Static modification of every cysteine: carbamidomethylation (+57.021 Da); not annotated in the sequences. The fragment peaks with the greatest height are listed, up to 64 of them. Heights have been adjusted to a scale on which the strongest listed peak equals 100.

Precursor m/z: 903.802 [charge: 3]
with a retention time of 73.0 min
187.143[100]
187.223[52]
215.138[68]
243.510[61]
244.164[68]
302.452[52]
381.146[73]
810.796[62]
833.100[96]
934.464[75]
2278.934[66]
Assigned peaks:
187.143	a2
215.138	b2
244.164	y2
934.464	y18++
Proposed peptide: TIIEQEKPDAVIMGHTAMGKDLSPK (weak)

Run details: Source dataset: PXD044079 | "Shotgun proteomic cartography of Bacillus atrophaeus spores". This one is from Bacillus atrophaeus ATCC 9372. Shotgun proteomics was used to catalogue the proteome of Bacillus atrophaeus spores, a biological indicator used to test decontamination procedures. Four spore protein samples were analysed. Sample conditions: strain: ATCC 9372; material: spores; extract: SDS-PAGE single band, trypsin digest. The peptides result from digestion with trypsin. Spectra from Q Exactive HF.